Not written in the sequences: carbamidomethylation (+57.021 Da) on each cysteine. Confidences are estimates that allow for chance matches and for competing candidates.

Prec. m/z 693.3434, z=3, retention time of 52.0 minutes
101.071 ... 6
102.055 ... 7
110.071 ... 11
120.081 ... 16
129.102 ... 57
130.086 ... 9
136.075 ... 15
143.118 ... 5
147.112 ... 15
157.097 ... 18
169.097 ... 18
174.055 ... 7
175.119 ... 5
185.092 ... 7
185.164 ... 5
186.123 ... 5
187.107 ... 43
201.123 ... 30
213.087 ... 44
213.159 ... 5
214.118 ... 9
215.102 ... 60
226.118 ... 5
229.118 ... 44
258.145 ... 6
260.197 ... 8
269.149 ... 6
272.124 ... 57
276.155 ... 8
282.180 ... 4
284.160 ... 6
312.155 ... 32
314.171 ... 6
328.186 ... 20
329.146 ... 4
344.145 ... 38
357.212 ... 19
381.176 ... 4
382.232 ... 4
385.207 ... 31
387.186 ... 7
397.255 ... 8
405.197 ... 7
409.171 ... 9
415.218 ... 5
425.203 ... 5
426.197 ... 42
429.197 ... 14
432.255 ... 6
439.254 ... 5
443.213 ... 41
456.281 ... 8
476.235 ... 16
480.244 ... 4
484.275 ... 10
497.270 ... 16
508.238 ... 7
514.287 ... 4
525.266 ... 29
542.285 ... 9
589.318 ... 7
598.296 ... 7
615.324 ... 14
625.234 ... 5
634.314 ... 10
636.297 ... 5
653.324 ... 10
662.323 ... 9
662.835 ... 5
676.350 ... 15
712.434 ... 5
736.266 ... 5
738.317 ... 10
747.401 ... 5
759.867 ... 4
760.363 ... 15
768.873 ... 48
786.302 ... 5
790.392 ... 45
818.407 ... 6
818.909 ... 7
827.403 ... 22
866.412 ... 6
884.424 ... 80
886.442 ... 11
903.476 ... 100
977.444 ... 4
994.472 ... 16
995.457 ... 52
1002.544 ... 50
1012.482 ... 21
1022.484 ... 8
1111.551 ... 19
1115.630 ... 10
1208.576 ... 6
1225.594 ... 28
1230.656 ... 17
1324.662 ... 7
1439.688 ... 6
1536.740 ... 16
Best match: VDIDVPDVNVQGPDW(diox)HLK
Probability: 0.90
PTMs: dioxidation on W15; Calculated mass: 2077.0116 Da; Precursor mass error: -1.6 ppm; Backbone bonds with an ion: 15 of 17; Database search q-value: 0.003; Observed mass: 2077.008 Da
What each peak is: 147.11: y1, 260.20: y2, 397.26: y3, 615.32: y4, 827.40: y6, 884.42: y7, 1012.48: y8, 1111.55: y9, 1225.59: y10, 1324.66: y11, 662.84: y11 2+, 1439.69: y12, 1536.74: y13, 768.87: y13 2+, 818.41: y14 2+, 215.10: b2, 328.19: b3, 443.21: b4, 542.29: b5, 129.10: y1-H2O, 130.09: y1-NH3, 598.30: y4-NH3, 405.20: y6-H2O 2+, 866.41: y7-H2O, 994.47: y8-H2O, 995.46: y8-NH3, 1208.58: y10-NH3, 759.87: y13-H2O 2+, 760.36: y13-NH3 2+, 425.20: b4-H2O, 187.11: a2, 415.22: a4, 514.29: a5, 312.16: int(DVP), 329.15: int(DVN), 344.15: int(DID), 426.20: int(PDVN), 525.27: int(PDVNV), 653.32: int(PDVNVQ), 101.07: immonium Q, 110.07: immonium H, 818.91: y14 2+ iso1

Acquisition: The material is from Homo sapiens. Conditions of this sample: material: right atrium biopsy; clinical group: mitral valve regurgitation; fraction: 2. Digestion enzyme: trypsin. Acquired on Q Exactive with HCD.